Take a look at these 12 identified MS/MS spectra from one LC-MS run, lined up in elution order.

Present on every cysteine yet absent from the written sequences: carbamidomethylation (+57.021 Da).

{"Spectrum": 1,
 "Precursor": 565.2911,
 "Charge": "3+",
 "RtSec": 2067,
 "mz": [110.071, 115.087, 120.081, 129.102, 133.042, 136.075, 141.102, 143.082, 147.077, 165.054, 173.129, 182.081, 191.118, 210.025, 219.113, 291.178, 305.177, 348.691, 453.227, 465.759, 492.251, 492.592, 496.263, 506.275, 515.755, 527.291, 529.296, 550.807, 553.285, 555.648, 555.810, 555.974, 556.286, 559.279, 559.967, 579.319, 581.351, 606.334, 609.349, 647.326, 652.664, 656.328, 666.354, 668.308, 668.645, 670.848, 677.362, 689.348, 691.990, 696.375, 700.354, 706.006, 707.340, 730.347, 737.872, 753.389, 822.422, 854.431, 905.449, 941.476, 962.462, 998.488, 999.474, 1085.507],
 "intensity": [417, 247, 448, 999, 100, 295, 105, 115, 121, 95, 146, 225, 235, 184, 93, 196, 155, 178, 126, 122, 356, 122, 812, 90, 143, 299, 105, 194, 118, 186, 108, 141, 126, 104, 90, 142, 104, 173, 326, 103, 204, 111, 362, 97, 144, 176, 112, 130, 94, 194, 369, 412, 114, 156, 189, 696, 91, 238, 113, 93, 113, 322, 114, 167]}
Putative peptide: GRPANISGSTSSQRIY, very strong, 99%
Mods: none | Monoisotopic mass: 1692.8543 Da | Precursor mass error: -1.7 ppm | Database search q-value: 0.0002 | Neutral mass: 1692.851 Da
Assignments: 136.075 -> immonium Y | 182.081 -> y1 | 305.177 -> b6++ | 348.691 -> b7++ | 496.263 -> b5 | 559.279 -> precursor-H2O+++ | 579.319 -> y4 | 581.351 -> a6 | 609.349 -> b6 | 666.354 -> y5 | 696.375 -> b7 | 700.354 -> b14++ | 753.389 -> b8 | 822.422 -> b9-H2O | 854.431 -> y7 | 941.476 -> b10 | 998.488 -> y9 | 1085.507 -> y10

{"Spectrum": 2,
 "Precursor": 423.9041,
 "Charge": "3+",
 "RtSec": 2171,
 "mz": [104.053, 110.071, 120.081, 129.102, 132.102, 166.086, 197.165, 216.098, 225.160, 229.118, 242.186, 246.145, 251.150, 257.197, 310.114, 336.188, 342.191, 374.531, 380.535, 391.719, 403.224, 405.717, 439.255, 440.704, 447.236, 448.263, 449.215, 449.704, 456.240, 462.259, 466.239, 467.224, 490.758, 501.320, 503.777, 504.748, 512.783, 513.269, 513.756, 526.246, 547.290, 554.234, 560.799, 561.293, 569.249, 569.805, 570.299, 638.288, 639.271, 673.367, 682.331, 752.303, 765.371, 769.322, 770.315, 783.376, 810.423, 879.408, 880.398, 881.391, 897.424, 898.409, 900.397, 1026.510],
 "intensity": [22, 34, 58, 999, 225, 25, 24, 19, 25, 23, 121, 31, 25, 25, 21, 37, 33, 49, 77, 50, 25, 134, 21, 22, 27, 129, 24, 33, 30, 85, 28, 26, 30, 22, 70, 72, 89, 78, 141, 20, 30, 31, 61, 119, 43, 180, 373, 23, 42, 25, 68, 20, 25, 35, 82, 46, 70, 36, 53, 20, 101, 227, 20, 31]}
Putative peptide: IKKMGDHLTNL, very strong, 98%
Mods: none | Monoisotopic mass: 1268.6911 Da | Precursor mass error: -0.5 ppm | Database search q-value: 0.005 | Neutral mass: 1268.690 Da
Assignments: 104.053 -> immonium M | 110.071 -> immonium H | 132.102 -> y1 | 225.160 -> b2-NH3 | 229.118 -> y2-NH3 | 242.186 -> b2 | 246.145 -> y2 | 310.114 -> GDH internal | 405.717 -> b7++ | 462.259 -> b8++ | 466.239 -> HLTN internal | 467.224 -> DHLT internal | 501.320 -> b4 | 503.777 -> b9-H2O++ | 512.783 -> b9++ | 560.799 -> b10-H2O++ | 561.293 -> b10-NH3++ | 569.805 -> b10++ | 570.299 -> y10-NH3++ | 673.367 -> b6 | 810.423 -> b7

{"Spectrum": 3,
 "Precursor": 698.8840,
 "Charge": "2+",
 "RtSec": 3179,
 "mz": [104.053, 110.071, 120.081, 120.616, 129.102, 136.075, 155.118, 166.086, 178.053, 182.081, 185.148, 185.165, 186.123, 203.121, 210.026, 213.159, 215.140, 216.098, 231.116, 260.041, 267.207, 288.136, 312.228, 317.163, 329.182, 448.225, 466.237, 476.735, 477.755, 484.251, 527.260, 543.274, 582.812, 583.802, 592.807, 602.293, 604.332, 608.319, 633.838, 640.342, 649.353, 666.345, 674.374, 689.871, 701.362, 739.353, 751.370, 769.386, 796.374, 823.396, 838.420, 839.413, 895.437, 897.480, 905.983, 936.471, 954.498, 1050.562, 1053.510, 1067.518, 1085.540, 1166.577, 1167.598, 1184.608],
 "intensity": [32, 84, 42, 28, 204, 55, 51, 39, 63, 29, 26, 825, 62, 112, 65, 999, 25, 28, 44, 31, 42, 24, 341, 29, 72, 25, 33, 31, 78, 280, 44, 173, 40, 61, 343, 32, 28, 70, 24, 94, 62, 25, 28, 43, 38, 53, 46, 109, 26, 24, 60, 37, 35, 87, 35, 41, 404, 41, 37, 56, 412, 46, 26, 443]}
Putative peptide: VIVMGKEGVHGGTL, very strong, 99%
Mods: none | Monoisotopic mass: 1395.7544 Da | Precursor mass error: -0.7 ppm | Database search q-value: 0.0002 | Neutral mass: 1395.753 Da
Assignments: 104.053 -> immonium M | 110.071 -> immonium H | 185.165 -> a2 | 186.123 -> GK internal | 203.121 -> VM-CO internal | 213.159 -> b2 | 215.140 -> y2-H2O | 216.098 -> GGT internal | 231.116 -> VM internal | 288.136 -> VMG internal | 312.228 -> b3 | 317.163 -> MGK internal | 329.182 -> y4-H2O | 466.237 -> y5-H2O | 477.755 -> y10++ | 484.251 -> y5 | 543.274 -> y11++ | 582.812 -> b12++ | 583.802 -> y12-H2O++ | 592.807 -> y12++ | 640.342 -> y7 | 649.353 -> y13++ | 751.370 -> y8-H2O | 769.386 -> y8 | 897.480 -> y9 | 954.498 -> y10 | 1085.540 -> y11 | 1184.608 -> y12

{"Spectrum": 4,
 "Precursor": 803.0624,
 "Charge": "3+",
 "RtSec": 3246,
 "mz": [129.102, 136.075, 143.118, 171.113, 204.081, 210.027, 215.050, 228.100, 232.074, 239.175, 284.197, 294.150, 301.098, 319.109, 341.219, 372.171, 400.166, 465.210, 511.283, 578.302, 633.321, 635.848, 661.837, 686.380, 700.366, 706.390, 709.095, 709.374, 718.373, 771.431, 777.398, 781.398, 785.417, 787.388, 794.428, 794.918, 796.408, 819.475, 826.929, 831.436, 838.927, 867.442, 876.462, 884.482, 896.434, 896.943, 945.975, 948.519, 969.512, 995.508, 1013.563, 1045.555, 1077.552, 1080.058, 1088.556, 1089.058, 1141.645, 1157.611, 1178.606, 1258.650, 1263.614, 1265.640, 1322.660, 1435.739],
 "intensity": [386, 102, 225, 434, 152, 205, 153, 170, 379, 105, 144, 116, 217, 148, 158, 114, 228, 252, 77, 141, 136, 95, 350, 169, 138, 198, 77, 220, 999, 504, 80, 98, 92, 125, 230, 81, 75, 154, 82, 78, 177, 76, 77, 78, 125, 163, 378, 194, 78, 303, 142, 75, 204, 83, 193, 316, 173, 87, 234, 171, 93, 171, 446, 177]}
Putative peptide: ACSVVVDGEVKHCVINKTATGY, strong, 90%
Mods: only the fixed ones | Monoisotopic mass: 2406.1672 Da | Precursor mass error: -0.7 ppm | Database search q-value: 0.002 | Neutral mass: 2406.165 Da
Assignments: 136.075 -> immonium Y | 204.081 -> a2 | 232.074 -> b2 | 301.098 -> b3-H2O | 319.109 -> b3 | 400.166 -> b4-H2O | 838.927 -> y15++ | 867.442 -> y8 | 896.434 -> y16++ | 896.943 -> y16++ iso1 | 945.975 -> y17++ | 948.519 -> y9-H2O | 995.508 -> y18++ | 1080.058 -> y20-NH3++ | 1088.556 -> y20++ | 1089.058 -> y20++ iso1 | 1263.614 -> y11

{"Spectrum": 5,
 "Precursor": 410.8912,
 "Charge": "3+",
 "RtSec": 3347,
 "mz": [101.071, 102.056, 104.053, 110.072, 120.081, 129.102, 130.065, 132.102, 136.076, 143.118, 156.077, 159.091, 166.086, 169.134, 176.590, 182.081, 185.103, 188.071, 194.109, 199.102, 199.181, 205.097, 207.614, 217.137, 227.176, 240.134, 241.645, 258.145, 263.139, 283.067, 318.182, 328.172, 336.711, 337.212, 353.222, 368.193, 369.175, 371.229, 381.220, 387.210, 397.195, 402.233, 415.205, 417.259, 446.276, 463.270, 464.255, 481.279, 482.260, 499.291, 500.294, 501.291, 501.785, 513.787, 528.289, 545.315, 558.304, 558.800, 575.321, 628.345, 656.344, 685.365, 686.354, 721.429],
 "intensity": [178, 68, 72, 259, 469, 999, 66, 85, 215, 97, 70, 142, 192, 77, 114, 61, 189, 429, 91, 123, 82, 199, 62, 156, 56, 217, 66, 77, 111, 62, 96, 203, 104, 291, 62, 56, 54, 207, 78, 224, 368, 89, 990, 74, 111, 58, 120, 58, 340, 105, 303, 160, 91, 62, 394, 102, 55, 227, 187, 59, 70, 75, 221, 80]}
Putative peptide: RNGSLQEKLW, very strong, 99%
Mods: none | Monoisotopic mass: 1229.6517 Da | Precursor mass error: +0.1 ppm | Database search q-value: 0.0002 | Neutral mass: 1229.652 Da
Assignments: 101.071 -> immonium Q | 102.056 -> immonium E | 156.077 -> b3-NH3++ | 159.091 -> immonium W | 199.102 -> b4-H2O++ | 205.097 -> y1 | 240.134 -> GSL-H2O internal | 258.145 -> GSL internal | 318.182 -> y2 | 328.172 -> b3 | 371.229 -> EKL internal | 387.210 -> a4 | 397.195 -> b4-H2O | 415.205 -> b4 | 446.276 -> y3 | 499.291 -> LQEK internal | 500.294 -> a5 | 513.787 -> b9++ | 528.289 -> b5 | 575.321 -> y4 | 656.344 -> b6 | 685.365 -> y5-H2O | 686.354 -> y5-NH3

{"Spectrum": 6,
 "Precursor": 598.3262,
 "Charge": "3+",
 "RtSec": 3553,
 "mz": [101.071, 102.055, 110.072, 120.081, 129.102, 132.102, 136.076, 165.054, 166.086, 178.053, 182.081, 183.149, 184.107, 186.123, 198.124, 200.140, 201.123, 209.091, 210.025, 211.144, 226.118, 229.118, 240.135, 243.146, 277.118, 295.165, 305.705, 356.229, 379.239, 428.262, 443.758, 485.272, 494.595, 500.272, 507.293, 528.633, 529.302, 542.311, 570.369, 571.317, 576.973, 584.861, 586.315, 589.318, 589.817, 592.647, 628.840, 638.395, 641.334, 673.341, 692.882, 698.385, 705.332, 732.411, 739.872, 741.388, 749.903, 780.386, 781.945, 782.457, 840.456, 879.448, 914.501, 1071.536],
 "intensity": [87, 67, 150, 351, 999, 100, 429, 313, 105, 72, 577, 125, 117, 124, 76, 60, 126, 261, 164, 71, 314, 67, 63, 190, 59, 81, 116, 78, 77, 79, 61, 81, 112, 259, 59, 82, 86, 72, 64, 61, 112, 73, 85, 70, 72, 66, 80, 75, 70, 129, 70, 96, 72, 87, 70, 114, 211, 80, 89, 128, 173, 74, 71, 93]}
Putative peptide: NKGKPIFEVNKQDIY, very strong, 99%
Mods: none | Monoisotopic mass: 1791.9519 Da | Precursor mass error: +2.7 ppm | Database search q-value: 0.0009 | Neutral mass: 1791.957 Da
Assignments: 101.071 -> immonium Q | 102.055 -> immonium E | 120.081 -> immonium F | 136.076 -> immonium Y | 182.081 -> y1 | 226.118 -> b2-NH3 | 243.146 -> b2 | 295.165 -> y2 | 428.262 -> b4 | 485.272 -> KQDI internal | 507.293 -> b9++ | 592.647 -> precursor-NH3+++ | 638.395 -> b6 | 741.388 -> b13-NH3++ | 749.903 -> b13++ | 780.386 -> y6 | 879.448 -> y7 | 914.501 -> b8

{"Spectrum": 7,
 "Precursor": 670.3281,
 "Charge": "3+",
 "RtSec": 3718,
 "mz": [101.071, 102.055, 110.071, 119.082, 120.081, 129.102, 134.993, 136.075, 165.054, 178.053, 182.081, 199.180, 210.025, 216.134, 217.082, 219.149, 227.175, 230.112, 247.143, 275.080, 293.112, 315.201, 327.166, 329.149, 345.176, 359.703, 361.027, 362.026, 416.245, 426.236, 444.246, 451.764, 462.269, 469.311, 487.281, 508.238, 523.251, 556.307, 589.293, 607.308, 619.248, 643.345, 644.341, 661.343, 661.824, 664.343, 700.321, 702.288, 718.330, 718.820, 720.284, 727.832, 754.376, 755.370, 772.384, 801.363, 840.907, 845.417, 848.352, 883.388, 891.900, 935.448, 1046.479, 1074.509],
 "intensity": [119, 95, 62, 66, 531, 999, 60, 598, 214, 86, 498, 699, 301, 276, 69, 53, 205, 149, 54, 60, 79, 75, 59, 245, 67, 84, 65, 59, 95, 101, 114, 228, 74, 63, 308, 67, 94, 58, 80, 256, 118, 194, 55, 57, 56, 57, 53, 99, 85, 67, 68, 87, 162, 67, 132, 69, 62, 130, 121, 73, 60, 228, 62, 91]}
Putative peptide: LIKNCSETQYESKVFY, very strong, 99%
Mods: only the fixed ones | Monoisotopic mass: 2007.9612 Da | Precursor mass error: +0.6 ppm | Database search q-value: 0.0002 | Neutral mass: 2007.962 Da
Assignments: 101.071 -> immonium Q | 102.055 -> immonium E | 120.081 -> immonium F | 136.075 -> immonium Y | 182.081 -> y1 | 199.180 -> a2 | 216.134 -> SK internal | 217.082 -> SE internal | 219.149 -> VF-CO internal | 227.175 -> b2 | 230.112 -> TQ internal | 247.143 -> VF internal | 275.080 -> NC internal | 293.112 -> YE internal | 315.201 -> SKV internal | 327.166 -> ESK-H2O internal | 329.149 -> y2 | 345.176 -> ESK internal | 444.246 -> ESKV internal | 462.269 -> SKVF internal | 469.311 -> b4 | 508.238 -> YESK internal | 523.251 -> y8-H2O++ | 556.307 -> y4 | 643.345 -> y5 | 718.330 -> b12-H2O++ | 718.820 -> b12-NH3++ | 754.376 -> y6-H2O | 772.384 -> y6 | 840.907 -> b14++ | 845.417 -> b7 | 883.388 -> y14-NH3++ | 891.900 -> y14++ | 935.448 -> y7 | 1046.479 -> y8-NH3 | 1074.509 -> b9

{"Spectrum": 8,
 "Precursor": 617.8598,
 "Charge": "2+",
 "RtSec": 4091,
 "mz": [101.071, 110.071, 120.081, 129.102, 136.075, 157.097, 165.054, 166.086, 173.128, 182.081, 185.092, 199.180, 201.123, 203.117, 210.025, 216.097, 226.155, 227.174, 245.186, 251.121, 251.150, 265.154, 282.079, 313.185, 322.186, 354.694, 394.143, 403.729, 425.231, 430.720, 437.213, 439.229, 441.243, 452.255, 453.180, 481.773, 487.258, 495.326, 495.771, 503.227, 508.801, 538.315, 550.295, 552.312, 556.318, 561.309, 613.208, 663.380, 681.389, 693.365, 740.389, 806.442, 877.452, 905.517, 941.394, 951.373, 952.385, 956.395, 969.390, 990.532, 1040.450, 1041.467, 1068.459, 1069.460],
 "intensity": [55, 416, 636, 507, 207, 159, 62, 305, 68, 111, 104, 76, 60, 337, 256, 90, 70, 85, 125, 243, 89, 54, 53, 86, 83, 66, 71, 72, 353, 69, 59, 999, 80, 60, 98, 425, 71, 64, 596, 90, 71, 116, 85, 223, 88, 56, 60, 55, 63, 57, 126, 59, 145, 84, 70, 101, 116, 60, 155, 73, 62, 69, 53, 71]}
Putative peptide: SPKQIGEHLLL, very strong, 99%
Mods: none | Monoisotopic mass: 1233.7081 Da | Precursor mass error: -2.5 ppm | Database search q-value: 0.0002 | Neutral mass: 1233.705 Da
Assignments: 101.071 -> immonium Q | 110.071 -> immonium H | 157.097 -> a2 | 185.092 -> b2 | 227.174 -> y2-H2O | 245.186 -> y2 | 313.185 -> b3 | 430.720 -> b8-NH3++ | 437.213 -> IGEH internal | 439.229 -> b8++ | 441.243 -> b4 | 487.258 -> b9-NH3++ | 495.326 -> y4 | 495.771 -> b9++ | 552.312 -> b10++ | 663.380 -> y6-H2O | 681.389 -> y6 | 740.389 -> b7 | 877.452 -> b8 | 990.532 -> b9

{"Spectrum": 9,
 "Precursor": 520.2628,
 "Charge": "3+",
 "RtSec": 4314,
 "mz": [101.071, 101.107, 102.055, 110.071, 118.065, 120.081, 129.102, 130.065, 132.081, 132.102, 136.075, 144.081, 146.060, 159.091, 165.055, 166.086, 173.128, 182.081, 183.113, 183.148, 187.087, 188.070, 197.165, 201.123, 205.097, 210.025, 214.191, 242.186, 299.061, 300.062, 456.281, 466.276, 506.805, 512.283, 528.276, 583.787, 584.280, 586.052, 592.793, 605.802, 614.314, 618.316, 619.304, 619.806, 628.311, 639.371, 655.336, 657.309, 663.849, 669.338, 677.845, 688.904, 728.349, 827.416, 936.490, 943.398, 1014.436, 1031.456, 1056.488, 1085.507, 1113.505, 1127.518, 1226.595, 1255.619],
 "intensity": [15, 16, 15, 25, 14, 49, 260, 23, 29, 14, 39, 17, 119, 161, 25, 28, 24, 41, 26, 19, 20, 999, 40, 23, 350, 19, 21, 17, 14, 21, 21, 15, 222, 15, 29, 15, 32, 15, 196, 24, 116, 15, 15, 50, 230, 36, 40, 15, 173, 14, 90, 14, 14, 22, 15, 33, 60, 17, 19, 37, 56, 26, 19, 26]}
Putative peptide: KINGDWQRADAVW, strong, 90%
Mods: none | Monoisotopic mass: 1557.7688 Da | Precursor mass error: -1.4 ppm | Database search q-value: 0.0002 | Neutral mass: 1557.767 Da
Assignments: 101.071 -> immonium Q | 101.107 -> a1 | 159.091 -> immonium W | 187.087 -> y1-H2O | 205.097 -> y1 | 214.191 -> a2 | 242.186 -> b2 | 528.276 -> b5 | 583.787 -> b10-H2O++ | 584.280 -> b10-NH3++ | 592.793 -> b10++ | 619.304 -> b11-H2O++ | 628.311 -> b11++ | 669.338 -> b12-NH3++ | 677.845 -> b12++ | 827.416 -> y7-H2O | 1255.619 -> b11

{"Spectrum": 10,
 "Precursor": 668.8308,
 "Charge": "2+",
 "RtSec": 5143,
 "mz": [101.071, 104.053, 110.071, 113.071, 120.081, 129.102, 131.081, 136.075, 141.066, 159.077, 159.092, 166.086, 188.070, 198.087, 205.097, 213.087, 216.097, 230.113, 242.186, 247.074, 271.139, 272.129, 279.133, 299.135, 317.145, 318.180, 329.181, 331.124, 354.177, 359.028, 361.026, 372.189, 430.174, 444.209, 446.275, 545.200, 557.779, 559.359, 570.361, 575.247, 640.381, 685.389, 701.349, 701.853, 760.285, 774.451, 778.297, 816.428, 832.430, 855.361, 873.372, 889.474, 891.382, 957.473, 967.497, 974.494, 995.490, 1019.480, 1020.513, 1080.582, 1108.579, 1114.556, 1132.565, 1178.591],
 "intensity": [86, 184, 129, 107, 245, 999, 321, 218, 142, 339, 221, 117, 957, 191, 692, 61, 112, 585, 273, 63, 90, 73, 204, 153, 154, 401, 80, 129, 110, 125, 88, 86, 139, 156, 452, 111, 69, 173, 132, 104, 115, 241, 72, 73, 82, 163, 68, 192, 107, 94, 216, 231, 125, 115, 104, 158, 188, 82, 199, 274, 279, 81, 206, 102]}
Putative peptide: GTGTMDSQIKIW, very strong, 99%
Mods: none | Monoisotopic mass: 1335.6493 Da | Precursor mass error: -1.7 ppm | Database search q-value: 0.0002 | Neutral mass: 1335.647 Da
Assignments: 101.071 -> immonium Q | 104.053 -> immonium M | 131.081 -> a2 | 141.066 -> b2-H2O | 159.077 -> b2 | 159.092 -> immonium W | 198.087 -> b3-H2O | 205.097 -> y1 | 216.097 -> b3 | 242.186 -> IK internal | 247.074 -> MD internal | 299.135 -> b4-H2O | 317.145 -> b4 | 318.180 -> y2 | 329.181 -> SQI internal | 331.124 -> DSQ internal | 430.174 -> b5-H2O | 444.209 -> DSQI internal | 446.275 -> y3 | 545.200 -> b6-H2O | 557.779 -> b11-H2O++ | 559.359 -> y4 | 760.285 -> b8-H2O | 774.451 -> y6 | 778.297 -> b8 | 873.372 -> b9-H2O | 889.474 -> y7 | 891.382 -> b9 | 1019.480 -> b10 | 1020.513 -> y8 | 1114.556 -> b11-H2O | 1132.565 -> b11 | 1178.591 -> y10

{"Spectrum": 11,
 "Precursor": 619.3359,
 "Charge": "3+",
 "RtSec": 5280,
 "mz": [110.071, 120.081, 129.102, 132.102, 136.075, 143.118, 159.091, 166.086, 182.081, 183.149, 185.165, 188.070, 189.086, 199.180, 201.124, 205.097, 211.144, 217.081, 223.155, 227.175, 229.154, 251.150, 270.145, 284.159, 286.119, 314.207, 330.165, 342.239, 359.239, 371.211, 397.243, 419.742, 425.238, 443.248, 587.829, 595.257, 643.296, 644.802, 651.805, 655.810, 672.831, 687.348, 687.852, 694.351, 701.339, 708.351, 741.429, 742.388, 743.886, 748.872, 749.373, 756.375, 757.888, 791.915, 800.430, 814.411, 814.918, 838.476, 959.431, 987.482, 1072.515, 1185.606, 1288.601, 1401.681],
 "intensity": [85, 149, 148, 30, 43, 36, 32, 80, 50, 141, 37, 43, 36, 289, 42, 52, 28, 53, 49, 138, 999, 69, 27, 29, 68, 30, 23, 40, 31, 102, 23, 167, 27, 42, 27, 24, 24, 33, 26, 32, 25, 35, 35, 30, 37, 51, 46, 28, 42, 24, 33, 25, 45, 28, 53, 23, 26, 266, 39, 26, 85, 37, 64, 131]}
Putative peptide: ILSEICRDKNDAVLPL, very strong, 99%
Mods: only the fixed ones | Monoisotopic mass: 1854.9873 Da | Precursor mass error: -0.8 ppm | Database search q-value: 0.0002 | Neutral mass: 1854.986 Da
Assignments: 132.102 -> y1 | 189.086 -> SE-CO internal | 199.180 -> a2 | 201.124 -> LS internal | 211.144 -> y2-H2O | 217.081 -> SE internal | 227.175 -> b2 | 229.154 -> y2 | 314.207 -> b3 | 330.165 -> LSE internal | 342.239 -> y3 | 425.238 -> b4-H2O | 443.248 -> b4 | 672.831 -> b11++ | 708.351 -> b12++ | 748.872 -> b13-H2O++ | 749.373 -> b13-NH3++ | 757.888 -> b13++ | 987.482 -> b8

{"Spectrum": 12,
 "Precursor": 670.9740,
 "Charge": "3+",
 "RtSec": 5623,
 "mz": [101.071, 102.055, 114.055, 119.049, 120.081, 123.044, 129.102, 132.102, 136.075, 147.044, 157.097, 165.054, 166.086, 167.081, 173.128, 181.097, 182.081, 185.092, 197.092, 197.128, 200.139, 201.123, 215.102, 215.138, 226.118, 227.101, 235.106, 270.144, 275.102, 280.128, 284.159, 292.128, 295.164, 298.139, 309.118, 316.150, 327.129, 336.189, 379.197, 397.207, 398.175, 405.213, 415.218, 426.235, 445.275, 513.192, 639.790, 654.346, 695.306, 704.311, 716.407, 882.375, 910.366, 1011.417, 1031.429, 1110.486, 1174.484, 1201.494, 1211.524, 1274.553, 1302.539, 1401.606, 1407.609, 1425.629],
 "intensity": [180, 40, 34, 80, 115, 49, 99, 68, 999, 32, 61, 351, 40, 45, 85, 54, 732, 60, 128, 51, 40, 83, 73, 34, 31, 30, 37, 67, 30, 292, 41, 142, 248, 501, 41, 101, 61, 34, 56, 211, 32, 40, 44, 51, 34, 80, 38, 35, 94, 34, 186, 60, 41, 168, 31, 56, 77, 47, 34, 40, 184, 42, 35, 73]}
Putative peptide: (+42.01)-ATTVTCTRFTDEYQLY, strong, 90%
Mods: acetylation on the N-terminus | Monoisotopic mass: 2009.9041 Da | Precursor mass error: -1.9 ppm | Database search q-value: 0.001 | Neutral mass: 2009.900 Da
Assignments: 101.071 -> immonium Q | 102.055 -> immonium E | 114.055 -> b1 | 120.081 -> immonium F | 136.075 -> immonium Y | 173.128 -> TV-CO internal | 182.081 -> y1 | 197.092 -> b2-H2O | 201.123 -> TV internal | 215.102 -> b2 | 292.128 -> YQ internal | 295.164 -> y2 | 298.139 -> b3-H2O | 316.150 -> b3 | 397.207 -> b4-H2O | 405.213 -> y3-H2O | 415.218 -> b4 | 639.790 -> b11-H2O++ | 704.311 -> b12-H2O++ | 1407.609 -> b12-H2O | 1425.629 -> b12

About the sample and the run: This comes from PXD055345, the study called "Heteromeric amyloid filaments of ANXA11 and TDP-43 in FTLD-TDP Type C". The sample material stems from Homo sapiens. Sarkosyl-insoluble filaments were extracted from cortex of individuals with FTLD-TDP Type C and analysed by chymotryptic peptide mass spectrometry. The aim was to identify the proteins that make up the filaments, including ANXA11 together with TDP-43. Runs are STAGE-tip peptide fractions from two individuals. Recorded for this sample: material: prefrontal cortex, sarkosyl-insoluble filament extract; clinical group: FTLD-TDP type C; extract: sarkosyl-insoluble, chymotrypsin digest; fraction: 4. The peptides result from digestion with chymotrypsin. Spectra were recorded on Q Exactive Plus using HCD fragmentation.